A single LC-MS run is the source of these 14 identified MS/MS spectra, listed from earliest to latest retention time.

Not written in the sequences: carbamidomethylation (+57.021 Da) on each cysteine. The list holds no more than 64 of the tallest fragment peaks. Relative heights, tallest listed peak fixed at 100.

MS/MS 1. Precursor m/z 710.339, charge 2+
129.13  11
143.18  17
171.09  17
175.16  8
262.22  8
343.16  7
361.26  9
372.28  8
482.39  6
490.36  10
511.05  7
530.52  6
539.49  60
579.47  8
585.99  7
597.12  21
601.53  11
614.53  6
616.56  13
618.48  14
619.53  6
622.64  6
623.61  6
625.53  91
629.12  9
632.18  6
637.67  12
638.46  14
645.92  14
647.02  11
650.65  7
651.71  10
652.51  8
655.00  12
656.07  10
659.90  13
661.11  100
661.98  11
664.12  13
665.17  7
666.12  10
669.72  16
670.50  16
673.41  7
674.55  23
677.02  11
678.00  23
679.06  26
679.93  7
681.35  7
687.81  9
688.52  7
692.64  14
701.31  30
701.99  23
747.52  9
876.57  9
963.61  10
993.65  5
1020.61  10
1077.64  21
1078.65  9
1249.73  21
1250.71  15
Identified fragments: 143.18 (a2), 171.09 (b2), 175.16 (y1), 262.22 (y2), 343.16 (b4), 361.26 (y3), 372.28 (a5), 482.39 (y8²⁺), 490.36 (y4), 511.05 (y9²⁺), 539.49 (y10²⁺), 597.12 (y11²⁺), 618.48 (y5), 619.53 (y5 isotope), 623.61 (b13²⁺), 625.53 (y12²⁺), 661.11 (y13²⁺), 673.41 (b8), 701.31 (p-H2O²⁺), 747.52 (y6), 876.57 (y7), 963.61 (y8), 1020.61 (y9), 1077.64 (y10), 1078.65 (y10 isotope), 1249.73 (y12), 1250.71 (y12 isotope)
Likeliest peptide: VAGDGGSEEKEVSR (0.99)
Explained intensity: 56% | Observed mass: 1418.663 Da

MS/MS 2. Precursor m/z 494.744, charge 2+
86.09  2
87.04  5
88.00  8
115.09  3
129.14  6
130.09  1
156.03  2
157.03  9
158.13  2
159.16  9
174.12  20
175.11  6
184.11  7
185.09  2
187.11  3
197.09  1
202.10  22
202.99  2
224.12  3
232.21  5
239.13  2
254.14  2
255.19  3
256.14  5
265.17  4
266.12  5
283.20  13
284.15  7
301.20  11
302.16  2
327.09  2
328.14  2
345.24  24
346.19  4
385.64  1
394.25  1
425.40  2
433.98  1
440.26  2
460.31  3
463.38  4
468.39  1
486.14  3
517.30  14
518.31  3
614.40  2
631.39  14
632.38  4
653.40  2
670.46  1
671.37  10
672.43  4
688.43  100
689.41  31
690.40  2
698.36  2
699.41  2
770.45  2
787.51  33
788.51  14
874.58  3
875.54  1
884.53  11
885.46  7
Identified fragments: 87.04 (a1), 174.12 (a2), 184.11 (b2-H2O), 202.10 (b2), 232.21 (y2), 283.20 (b3-H2O), 301.20 (b3), 345.24 (y3), 460.31 (y4), 517.30 (y5), 518.31 (y5 isotope), 614.40 (y6-NH3), 631.39 (y6), 632.38 (y6 isotope), 671.37 (y7-NH3), 672.43 (y7-NH3 isotope), 688.43 (y7), 689.41 (y7 isotope), 770.45 (y8-NH3), 787.51 (y8), 788.51 (y8 isotope), 874.58 (y9), 875.54 (y9 isotope)
Likeliest peptide: NSVGNGDLGR (0.99)
Explained intensity: 71% | Observed mass: 987.473 Da

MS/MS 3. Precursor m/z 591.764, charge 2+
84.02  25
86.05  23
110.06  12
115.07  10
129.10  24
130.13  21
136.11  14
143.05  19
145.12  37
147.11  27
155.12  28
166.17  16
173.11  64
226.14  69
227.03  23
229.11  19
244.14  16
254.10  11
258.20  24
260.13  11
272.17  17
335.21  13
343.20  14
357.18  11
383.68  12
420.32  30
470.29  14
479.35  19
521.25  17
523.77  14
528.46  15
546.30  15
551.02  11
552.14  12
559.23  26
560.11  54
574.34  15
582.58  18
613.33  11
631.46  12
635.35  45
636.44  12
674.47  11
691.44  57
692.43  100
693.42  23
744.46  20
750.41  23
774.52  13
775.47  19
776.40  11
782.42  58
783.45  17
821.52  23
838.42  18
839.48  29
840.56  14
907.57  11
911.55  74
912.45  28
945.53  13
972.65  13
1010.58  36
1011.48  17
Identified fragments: 145.12 (a2), 155.12 (b2-H2O), 173.11 (b2), 244.14 (a3), 254.10 (b3-H2O), 272.17 (b3), 335.21 (y2), 521.25 (y4), 635.35 (y5), 636.44 (y5 isotope), 782.42 (y6), 783.45 (y6 isotope), 911.55 (y7), 912.45 (y7 isotope), 1010.58 (y8), 1011.48 (y8 isotope)
Likeliest peptide: TAVEFNGECR (0.99)
Explained intensity: 32% | Observed mass: 1181.513 Da

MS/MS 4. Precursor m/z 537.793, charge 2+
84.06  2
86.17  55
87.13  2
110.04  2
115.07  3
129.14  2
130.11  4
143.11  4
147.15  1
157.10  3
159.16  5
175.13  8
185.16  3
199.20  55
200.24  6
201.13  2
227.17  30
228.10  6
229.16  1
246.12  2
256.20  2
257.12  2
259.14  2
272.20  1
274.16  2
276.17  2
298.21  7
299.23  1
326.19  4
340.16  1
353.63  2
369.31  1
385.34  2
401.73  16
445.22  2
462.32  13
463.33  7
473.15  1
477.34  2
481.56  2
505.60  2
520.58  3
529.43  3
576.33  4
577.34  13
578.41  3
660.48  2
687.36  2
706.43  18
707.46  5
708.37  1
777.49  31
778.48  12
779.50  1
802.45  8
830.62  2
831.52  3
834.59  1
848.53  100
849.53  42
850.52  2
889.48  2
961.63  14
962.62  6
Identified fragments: 157.10 (y1-H2O), 175.13 (y1), 199.20 (a2), 227.17 (b2), 298.21 (b3), 462.32 (y4), 577.34 (y5), 578.41 (y5 isotope), 706.43 (y6), 707.46 (y6 isotope), 777.49 (y7), 778.48 (y7 isotope), 831.52 (y8-NH3), 848.53 (y8), 849.53 (y8 isotope), 961.63 (y9), 962.62 (y9 isotope)
Likeliest peptide: ILAAEDSVTR (0.99)
Explained intensity: 66% | Observed mass: 1073.571 Da

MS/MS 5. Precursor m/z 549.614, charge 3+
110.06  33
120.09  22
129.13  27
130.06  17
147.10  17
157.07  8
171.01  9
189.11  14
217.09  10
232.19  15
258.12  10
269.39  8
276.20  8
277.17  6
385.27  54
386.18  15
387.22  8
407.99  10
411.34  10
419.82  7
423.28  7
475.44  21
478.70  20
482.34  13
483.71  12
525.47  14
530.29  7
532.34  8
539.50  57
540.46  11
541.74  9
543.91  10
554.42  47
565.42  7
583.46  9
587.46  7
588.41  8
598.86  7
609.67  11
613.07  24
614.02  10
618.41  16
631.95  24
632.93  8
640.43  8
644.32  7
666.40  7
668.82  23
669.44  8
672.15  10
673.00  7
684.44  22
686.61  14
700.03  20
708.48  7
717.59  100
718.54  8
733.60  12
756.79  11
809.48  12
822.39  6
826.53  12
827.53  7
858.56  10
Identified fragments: 110.06 (immonium H), 120.09 (immonium F), 129.13 (a1 or y1-H2O), 147.10 (y1), 258.12 (y2-H2O), 276.20 (y2), 385.27 (b3), 386.18 (b3 isotope), 411.34 (b7²⁺), 423.28 (y3), 475.44 (b8²⁺), 482.34 (b4 or y7²⁺), 530.29 (b9-H2O²⁺), 539.50 (b9²⁺), 543.91 (p-H2O³⁺), 565.42 (b5-H2O), 583.46 (b5 or y9²⁺), 613.07 (b10²⁺), 631.95 (y10²⁺), 666.40 (b6-H2O), 684.44 (b6), 686.61 (b11²⁺), 826.53 (y6), 827.53 (y6 isotope)
Likeliest peptide: RLDPTTHQQFFEK (0.99)
Explained intensity: 44% | Observed mass: 1645.820 Da

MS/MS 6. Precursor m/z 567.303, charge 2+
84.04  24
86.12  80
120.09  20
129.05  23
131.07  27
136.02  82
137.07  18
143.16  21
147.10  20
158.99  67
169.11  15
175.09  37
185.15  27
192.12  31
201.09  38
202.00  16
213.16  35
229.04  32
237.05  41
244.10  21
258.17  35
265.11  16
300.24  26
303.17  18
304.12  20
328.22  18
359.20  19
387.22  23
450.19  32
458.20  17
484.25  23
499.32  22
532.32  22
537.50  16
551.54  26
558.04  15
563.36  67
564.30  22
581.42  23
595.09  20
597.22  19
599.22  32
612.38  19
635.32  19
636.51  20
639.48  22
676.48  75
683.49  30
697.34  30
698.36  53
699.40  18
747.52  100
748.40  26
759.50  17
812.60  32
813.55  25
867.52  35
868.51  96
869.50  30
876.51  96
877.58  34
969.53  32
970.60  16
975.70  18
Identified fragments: 86.12 (immonium L/I), 131.07 (a2), 158.99 (b2), 175.09 (y1), 258.17 (b3), 303.17 (y2), 359.20 (a4), 387.22 (b4), 450.19 (y3), 458.20 (b5), 563.36 (y4), 564.30 (y4 isotope), 676.48 (y5), 747.52 (y6), 748.40 (y6 isotope), 876.51 (y7), 877.58 (y7 isotope), 975.70 (y8)
Likeliest peptide: SAVEALLM[Oxidation]QR (0.99)
Explained intensity: 39% | Observed mass: 1132.591 Da

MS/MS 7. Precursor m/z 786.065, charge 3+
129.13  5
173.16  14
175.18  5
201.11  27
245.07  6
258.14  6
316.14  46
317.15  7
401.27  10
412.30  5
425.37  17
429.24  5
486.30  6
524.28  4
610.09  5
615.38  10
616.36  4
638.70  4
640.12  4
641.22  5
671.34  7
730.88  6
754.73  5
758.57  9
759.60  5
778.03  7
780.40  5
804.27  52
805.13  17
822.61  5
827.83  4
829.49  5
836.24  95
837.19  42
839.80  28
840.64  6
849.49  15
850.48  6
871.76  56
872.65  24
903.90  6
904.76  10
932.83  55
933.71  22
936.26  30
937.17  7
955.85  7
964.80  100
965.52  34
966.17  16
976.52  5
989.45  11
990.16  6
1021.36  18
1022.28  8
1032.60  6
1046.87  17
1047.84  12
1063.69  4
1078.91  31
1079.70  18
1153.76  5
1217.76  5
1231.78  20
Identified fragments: 173.16 (a2), 175.18 (y1), 201.11 (b2), 258.14 (y2-H2O), 316.14 (b3), 401.27 (a4), 425.37 (y7²⁺), 429.24 (b4), 486.30 (b5), 524.28 (y4), 615.38 (b6), 616.36 (b6 isotope), 730.88 (y13²⁺), 754.73 (b15²⁺), 836.24 (y15²⁺), 849.49 (y7), 850.48 (y7 isotope), 871.76 (y16²⁺), 936.26 (y17²⁺), 964.80 (y18²⁺), 965.52 (b10-H2O), 1021.36 (y19²⁺), 1078.91 (y20²⁺), 1217.76 (y11)
Likeliest peptide: AEDLGEAPLSRPASIPVEM[Oxidation]TTR (0.99)
Explained intensity: 53% | Observed mass: 2355.173 Da

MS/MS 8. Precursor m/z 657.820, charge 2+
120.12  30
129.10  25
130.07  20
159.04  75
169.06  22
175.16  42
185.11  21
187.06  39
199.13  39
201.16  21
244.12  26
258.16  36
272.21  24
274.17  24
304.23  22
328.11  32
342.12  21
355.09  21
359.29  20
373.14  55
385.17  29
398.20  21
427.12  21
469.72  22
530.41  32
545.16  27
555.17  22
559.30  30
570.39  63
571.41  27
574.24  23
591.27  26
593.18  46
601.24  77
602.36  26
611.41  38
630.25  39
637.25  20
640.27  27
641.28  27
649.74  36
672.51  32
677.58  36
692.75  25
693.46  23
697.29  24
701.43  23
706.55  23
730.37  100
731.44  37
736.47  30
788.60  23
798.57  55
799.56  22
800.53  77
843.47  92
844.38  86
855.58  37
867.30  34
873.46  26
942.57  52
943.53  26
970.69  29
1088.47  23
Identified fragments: 169.06 (b2-H2O), 175.16 (y1), 187.06 (b2), 304.23 (y2), 355.09 (b3-H2O), 373.14 (b3), 530.41 (y4), 601.24 (y5), 602.36 (y5 isotope), 730.37 (y6), 731.44 (y6 isotope), 843.47 (y7), 942.57 (y8), 943.53 (y8 isotope)
Likeliest peptide: EGWVLEAPEER (0.99)
Explained intensity: 29% | Observed mass: 1313.625 Da

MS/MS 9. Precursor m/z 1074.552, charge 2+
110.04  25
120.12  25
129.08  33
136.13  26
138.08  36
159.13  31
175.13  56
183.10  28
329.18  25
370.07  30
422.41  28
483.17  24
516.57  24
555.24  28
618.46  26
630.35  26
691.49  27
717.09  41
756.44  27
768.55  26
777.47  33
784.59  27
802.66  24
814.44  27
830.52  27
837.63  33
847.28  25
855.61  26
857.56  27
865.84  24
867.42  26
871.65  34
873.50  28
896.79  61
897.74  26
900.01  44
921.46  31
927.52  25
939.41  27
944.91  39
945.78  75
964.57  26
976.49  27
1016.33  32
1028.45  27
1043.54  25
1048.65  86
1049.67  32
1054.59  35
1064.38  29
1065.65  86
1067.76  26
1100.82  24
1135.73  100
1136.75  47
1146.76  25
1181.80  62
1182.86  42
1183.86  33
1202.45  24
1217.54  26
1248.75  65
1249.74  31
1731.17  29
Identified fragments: 120.12 (immonium F), 159.13 (b2), 175.13 (y1), 777.47 (y7), 1048.65 (y10), 1049.67 (y10 isotope), 1065.65 (p-H2O²⁺), 1135.73 (y11), 1136.75 (y11 isotope), 1248.75 (y12), 1249.74 (y12 isotope)
Likeliest peptide: SAATSPNASLLSPSSPLAFSSR (0.90)
Explained intensity: 27% | Observed mass: 2147.089 Da

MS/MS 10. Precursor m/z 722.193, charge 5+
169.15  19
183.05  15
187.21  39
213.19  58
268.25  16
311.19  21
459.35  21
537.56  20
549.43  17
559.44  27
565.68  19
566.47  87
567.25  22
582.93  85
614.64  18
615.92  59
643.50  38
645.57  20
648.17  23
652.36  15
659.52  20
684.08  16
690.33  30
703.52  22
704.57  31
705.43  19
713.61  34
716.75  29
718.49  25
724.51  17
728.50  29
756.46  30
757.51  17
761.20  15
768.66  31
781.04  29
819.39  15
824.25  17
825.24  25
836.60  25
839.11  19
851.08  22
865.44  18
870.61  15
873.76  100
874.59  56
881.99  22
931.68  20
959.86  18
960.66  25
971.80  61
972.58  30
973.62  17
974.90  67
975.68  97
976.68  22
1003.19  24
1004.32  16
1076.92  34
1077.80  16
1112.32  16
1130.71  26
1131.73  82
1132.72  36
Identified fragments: 183.05 (b2-H2O), 459.35 (b10²⁺), 559.44 (b12²⁺), 643.50 (b14²⁺), 648.17 (y17³⁺), 690.33 (b7), 728.50 (b16²⁺), 881.99 (b19²⁺), 931.68 (b20²⁺), 971.80 (y17²⁺), 1076.92 (y19²⁺), 1112.32 (y20²⁺)
Likeliest peptide: LSHGTPPGLGLSPAVAPLPVPQGVDVHANFLHQQR (0.90)
Explained intensity: 17% | Observed mass: 3605.929 Da

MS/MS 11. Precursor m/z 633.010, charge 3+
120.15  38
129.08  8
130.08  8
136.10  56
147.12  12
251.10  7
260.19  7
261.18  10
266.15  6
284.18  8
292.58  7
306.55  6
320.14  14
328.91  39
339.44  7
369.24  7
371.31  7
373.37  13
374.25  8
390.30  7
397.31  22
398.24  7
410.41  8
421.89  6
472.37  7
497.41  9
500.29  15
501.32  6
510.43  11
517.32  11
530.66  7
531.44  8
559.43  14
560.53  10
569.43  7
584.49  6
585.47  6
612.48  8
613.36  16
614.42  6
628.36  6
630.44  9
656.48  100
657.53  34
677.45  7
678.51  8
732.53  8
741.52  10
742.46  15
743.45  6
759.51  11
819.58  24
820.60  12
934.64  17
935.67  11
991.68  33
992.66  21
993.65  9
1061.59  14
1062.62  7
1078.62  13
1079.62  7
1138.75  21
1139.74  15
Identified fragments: 120.15 (immonium F), 136.10 (immonium Y), 147.12 (y1), 260.19 (y2), 328.91 (y6²⁺), 373.37 (y3), 410.41 (y7²⁺), 472.37 (y4), 500.29 (b4-NH3), 501.32 (b4-NH3 isotope), 517.32 (b4), 559.43 (y5), 612.48 (b5-H2O or b10-H2O²⁺), 630.44 (b5), 656.48 (y6), 657.53 (y6 isotope), 741.52 (b6-H2O), 742.46 (b6-NH3), 743.45 (b6-NH3 isotope), 759.51 (b6), 819.58 (y7), 820.60 (y7 isotope), 934.64 (y8), 935.67 (y8 isotope), 991.68 (y9), 992.66 (y9 isotope), 1061.59 (b9-NH3), 1062.62 (b9-NH3 isotope), 1078.62 (b9), 1079.62 (b9 isotope), 1138.75 (y10), 1139.74 (y10 isotope)
Likeliest peptide: QKLM[Oxidation]IEFGDYPSVLIK (0.99)
Explained intensity: 70% | Observed mass: 1896.008 Da

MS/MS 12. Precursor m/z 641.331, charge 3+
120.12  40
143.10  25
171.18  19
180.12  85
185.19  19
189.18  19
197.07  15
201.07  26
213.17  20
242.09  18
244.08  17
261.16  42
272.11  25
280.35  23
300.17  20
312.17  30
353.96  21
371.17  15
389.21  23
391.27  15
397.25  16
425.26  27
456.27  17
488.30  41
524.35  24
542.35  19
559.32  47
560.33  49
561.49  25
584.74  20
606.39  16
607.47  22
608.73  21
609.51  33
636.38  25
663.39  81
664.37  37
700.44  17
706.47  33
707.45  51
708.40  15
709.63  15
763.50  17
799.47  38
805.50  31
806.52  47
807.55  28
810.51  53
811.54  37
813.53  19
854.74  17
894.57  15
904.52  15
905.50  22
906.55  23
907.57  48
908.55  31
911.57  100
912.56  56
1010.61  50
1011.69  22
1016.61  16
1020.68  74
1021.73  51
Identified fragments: 120.12 (immonium F), 171.18 (b2-H2O), 189.18 (b2), 371.17 (b4-H2O), 389.21 (b4), 488.30 (b5), 606.39 (y5), 663.39 (y6), 664.37 (y6 isotope), 700.44 (b7), 799.47 (b8), 810.51 (y7), 894.57 (b9-H2O or y8-NH3), 911.57 (y8), 1010.61 (y9)
Likeliest peptide: STAEVPDVLVTFGTQTEK (0.99)
Explained intensity: 29% | Observed mass: 1920.971 Da

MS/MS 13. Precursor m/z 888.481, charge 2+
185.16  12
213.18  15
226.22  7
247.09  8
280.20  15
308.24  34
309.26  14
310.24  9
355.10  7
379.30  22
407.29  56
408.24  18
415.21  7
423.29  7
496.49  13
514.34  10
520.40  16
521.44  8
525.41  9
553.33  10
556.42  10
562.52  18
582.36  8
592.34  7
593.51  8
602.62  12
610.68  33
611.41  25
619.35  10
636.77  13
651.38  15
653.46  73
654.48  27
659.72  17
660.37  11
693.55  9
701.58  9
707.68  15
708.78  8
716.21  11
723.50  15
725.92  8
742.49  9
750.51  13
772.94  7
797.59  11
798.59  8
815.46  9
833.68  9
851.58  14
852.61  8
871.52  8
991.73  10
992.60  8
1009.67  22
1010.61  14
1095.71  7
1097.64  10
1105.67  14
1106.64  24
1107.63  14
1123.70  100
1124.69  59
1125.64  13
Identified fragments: 247.09 (y2), 407.29 (b4-NH3), 408.24 (b4-NH3 isotope), 556.42 (y5), 582.36 (a6), 592.34 (b6-H2O), 593.51 (b6-NH3), 653.46 (y6), 654.48 (y6 isotope), 723.50 (b7), 750.51 (y7-NH3), 851.58 (b8), 852.61 (b8 isotope), 1009.67 (b10), 1010.61 (b10 isotope), 1095.71 (a11), 1105.67 (b11-H2O), 1106.64 (b11-NH3), 1107.63 (b11-NH3 isotope), 1123.70 (b11), 1124.69 (b11 isotope)
Likeliest peptide: TPQPSVLQSANPPIVID (0.90)
Explained intensity: 49% | Observed mass: 1774.947 Da

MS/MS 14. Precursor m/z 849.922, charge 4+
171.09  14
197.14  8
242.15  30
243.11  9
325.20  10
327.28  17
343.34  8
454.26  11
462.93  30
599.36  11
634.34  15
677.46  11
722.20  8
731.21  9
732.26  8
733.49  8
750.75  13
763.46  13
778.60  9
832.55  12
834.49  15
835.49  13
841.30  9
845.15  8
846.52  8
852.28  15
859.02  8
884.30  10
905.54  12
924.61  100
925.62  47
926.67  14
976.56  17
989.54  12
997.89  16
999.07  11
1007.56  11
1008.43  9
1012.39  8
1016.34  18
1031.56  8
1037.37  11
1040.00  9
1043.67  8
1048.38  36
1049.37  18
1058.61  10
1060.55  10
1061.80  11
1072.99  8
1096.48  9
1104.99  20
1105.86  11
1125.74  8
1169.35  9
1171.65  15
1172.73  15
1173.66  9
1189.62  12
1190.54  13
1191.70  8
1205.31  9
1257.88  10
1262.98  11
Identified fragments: 171.09 (b2), 242.15 (b3), 327.28 (a4), 343.34 (y3-H2O), 462.93 (y8²⁺), 599.36 (y5), 884.30 (y15²⁺), 924.61 (y8), 925.62 (y8 isotope), 989.54 (b10), 997.89 (y17²⁺), 1048.38 (y18²⁺), 1060.55 (b11), 1104.99 (y19²⁺), 1169.35 (y20²⁺), 1171.65 (b22-H2O²⁺ or b12-H2O), 1189.62 (b12)
Likeliest peptide: LGALTSDSEDAEITNLGHLM[Oxidation]M[Oxidation]QLPIDTHLTK (0.90)
Explained intensity: 44% | Observed mass: 3395.659 Da

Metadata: organism=Toxoplasma gondii. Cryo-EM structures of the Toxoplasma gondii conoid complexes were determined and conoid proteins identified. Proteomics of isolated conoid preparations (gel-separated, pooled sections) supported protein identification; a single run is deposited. Peptides were generated by digestion with trypsin. Instrument used: Orbitrap Eclipse. MS2 resolution: low (0.5 m/z tolerance).